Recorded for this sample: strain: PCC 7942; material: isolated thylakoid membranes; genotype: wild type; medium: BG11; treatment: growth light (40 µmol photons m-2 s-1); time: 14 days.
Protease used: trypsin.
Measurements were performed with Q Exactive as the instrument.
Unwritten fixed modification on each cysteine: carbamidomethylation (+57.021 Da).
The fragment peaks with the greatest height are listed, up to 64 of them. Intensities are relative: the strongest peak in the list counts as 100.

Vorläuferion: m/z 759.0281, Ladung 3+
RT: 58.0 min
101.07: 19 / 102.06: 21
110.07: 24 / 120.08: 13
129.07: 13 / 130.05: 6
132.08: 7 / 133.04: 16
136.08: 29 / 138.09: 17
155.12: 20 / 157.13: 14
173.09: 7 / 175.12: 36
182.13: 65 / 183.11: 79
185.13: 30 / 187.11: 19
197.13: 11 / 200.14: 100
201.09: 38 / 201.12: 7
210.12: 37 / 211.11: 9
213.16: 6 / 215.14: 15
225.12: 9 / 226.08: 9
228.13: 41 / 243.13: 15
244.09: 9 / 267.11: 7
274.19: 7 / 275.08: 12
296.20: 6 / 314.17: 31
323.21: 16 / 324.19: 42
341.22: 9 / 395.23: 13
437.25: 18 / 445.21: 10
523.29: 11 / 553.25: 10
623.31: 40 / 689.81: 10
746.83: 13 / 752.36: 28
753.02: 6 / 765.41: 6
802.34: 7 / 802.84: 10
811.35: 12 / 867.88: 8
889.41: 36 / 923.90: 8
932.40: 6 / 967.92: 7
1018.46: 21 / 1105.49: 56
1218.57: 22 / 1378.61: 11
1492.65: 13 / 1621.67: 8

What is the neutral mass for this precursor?
2274.062 Da, found by subtracting 1.00728 from the m/z and multiplying the difference by 3.

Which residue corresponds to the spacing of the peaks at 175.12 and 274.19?
It works out to 99.07, which fits valine (V) (residue mass 99.07).

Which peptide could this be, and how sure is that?
QVLAELENCLSEHEGEYVR - 99%

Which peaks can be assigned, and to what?
101.07 is a(1) | 102.06 is immonium E | 110.07 is immonium H | 133.04 is immonium C(cam) | 136.08 is immonium Y | 157.13 is LA-CO internal | 173.09 is AE-CO internal | 175.12 is y(1) | 183.11 is LS-H2O internal | 185.13 is LA internal | 200.14 is a(2) | 201.09 is AE internal | 201.12 is LS internal | 210.12 is b(2)-H2O | 211.11 is b(2)-NH3 | 213.16 is VL internal | 215.14 is EL-CO internal | 225.12 is EL-H2O internal | 226.08 is EN-H2O internal | 228.13 is b(2) | 243.13 is EL internal | 244.09 is EN internal | 267.11 is EH internal | 274.19 is y(2) | 275.08 is NC internal | 314.17 is LAE internal | 323.21 is b(3)-H2O | 324.19 is b(3)-NH3 | 341.22 is b(3) | 395.23 is b(4)-NH3 | 437.25 is y(3) | 445.21 is y(7)(2+) | 523.29 is b(5)-H2O | 553.25 is y(9)(2+) | 623.31 is y(5) | 689.81 is y(11)(2+) | 746.83 is y(12)(2+) | 752.36 is y(6) | 753.02 is p-H2O(3+) | 765.41 is b(7)-H2O | 802.34 is y(13)-H2O(2+) | 802.84 is y(13)-NH3(2+) | 811.35 is y(13)(2+) | 867.88 is y(14)(2+) | 889.41 is y(7) | 923.90 is y(15)-NH3(2+) | 932.40 is y(15)(2+) | 967.92 is y(16)(2+) | 1018.46 is y(8) | 1105.49 is y(9) | 1218.57 is y(10) | 1378.61 is y(11) | 1492.65 is y(12)

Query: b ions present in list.
b2 and b3.

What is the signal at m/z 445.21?
Ion: y(7)(2+). m/z: 445.21. Corresponds to the last 7 residues (HEGEYVR), charge 2+.

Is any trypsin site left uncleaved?
None.